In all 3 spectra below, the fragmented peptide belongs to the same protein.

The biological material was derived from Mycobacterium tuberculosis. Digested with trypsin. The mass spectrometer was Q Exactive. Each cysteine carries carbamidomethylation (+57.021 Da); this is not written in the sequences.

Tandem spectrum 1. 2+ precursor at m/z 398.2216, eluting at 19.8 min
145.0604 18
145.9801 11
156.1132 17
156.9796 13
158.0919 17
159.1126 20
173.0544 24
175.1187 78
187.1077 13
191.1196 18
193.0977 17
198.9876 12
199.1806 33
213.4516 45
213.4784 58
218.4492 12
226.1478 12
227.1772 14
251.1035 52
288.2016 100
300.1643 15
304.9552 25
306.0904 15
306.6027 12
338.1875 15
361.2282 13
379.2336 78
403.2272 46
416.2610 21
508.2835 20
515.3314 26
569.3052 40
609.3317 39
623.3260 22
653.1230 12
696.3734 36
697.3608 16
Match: VSTGLYR
Confidence in the match: 0.99
Peak labels: [(158.0919, "y1-NH3"), (159.1126, "a2"), (175.1187, "y1"), (187.1077, "b2"), (338.1875, "y2"), (508.2835, "y4"), (609.3317, "y5"), (696.3734, "y6")]

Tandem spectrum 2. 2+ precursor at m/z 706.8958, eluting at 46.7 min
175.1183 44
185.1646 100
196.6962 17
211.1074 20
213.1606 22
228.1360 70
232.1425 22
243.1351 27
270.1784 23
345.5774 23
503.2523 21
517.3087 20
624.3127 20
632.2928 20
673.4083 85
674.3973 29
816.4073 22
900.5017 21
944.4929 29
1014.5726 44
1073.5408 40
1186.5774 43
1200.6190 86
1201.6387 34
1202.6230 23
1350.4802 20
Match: VIGEGGNLGVTALGR
Confidence in the match: 0.99
Peak labels: [(175.1183, "y1"), (185.1646, "a2"), (213.1606, "b2"), (228.1360, "NL internal"), (232.1425, "y2"), (270.1784, "b3"), (517.3087, "y5"), (673.4083, "y7"), (1014.5726, "y11"), (1200.6190, "y13")]

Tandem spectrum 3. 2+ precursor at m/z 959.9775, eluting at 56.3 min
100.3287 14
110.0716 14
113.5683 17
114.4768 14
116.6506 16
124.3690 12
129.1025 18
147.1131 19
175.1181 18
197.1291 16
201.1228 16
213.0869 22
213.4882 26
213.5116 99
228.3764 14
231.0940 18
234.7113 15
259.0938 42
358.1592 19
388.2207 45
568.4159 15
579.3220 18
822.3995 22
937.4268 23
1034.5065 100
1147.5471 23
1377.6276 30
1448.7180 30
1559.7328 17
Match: EEVLATELPDQDVFASR
Confidence in the match: 0.99
Peak labels: [(175.1181, "y1"), (231.0940, "a2"), (259.0938, "b2"), (358.1592, "b3"), (579.3220, "y5"), (822.3995, "y7"), (937.4268, "y8"), (1034.5065, "y9"), (1448.7180, "y13")]

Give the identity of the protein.
NAD-specific glutamate dehydrogenase (gdh, O53203).